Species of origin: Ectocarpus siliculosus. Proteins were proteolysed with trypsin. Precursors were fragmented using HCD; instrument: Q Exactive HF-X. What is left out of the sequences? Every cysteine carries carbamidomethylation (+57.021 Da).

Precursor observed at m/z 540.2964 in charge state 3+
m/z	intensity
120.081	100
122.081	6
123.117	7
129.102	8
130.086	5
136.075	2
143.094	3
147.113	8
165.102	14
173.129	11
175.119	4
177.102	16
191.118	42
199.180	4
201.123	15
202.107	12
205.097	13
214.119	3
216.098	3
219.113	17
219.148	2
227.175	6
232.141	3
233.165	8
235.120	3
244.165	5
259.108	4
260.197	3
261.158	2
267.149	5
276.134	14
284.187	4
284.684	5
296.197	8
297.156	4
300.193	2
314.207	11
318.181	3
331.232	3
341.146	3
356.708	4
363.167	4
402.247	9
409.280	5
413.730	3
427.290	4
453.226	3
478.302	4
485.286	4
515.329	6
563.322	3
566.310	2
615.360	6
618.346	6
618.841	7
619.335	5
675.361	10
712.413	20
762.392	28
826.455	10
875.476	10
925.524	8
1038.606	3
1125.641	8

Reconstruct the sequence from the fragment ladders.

Precursor m/z 540.2964, charge 3+, neutral mass 1617.867 Da.

Here is the y series, read from the C-terminus and starting from water plus a proton (19.018):
y1 147.113: +128.095 = K
y2 260.197: +113.084 = L/I
y3 331.232: +71.035 = A
y4 478.302: +147.070 = F
y5 615.360: +137.058 = H
y6 712.413: +97.053 = P
y7 826.455: +114.042 = N
y8 925.524: +99.069 = V
y9 1038.606: +113.082 = L/I
y10 1125.641: +87.035 = S
Between the last y ion and the whole peptide (MH+): 493.23 = unidentified residues

These singly charged ions give only part of the sequence: [493.23 Da]SLVNPHFALK. I and L are not distinguished.

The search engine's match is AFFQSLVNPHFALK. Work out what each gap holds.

493.23 = AFFQ (calculated 493.233)
The peptide's calculated mass is 1617.867 Da.

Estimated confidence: high
What each peak is:
- 120.081: F immonium
- 129.102: y(1)-H2O+
- 130.086: y(1)-NH3+
- 147.113: y(1)+
- 173.129: SL-CO internal
- 191.118: a(2)+
- 201.123: SL internal
- 214.119: VN internal
- 216.098: QS internal
- 219.113: b(2)+
- 235.120: PH internal
- 260.197: y(2)+
- 276.134: FQ internal
- 300.193: SLV internal
- 314.207: y(3)-NH3+
- 331.232: y(3)+
- 356.708: y(6)++
- 363.167: FQS internal
- 413.730: y(7)++
- 453.226: PHFA internal
- 478.302: y(4)+
- 563.322: y(10)++
- 566.310: PHFAL internal
- 615.360: y(5)+
- 618.346: y(11)-H2O++
- 618.841: y(11)-NH3++
- 712.413: y(6)+
- 826.455: y(7)+
- 925.524: y(8)+
- 1038.606: y(9)+
- 1125.641: y(10)+
Likely interfering peptide: GFLSCLGLGR (2+), giving y(1)+ 175.119, b(2)+ 205.097, y(2)+ 232.141, b(3)+ 318.181, y(4)+ 402.247, y(5)+ 515.329, y(6)+ 675.361, y(7)+ 762.392, y(8)+ 875.476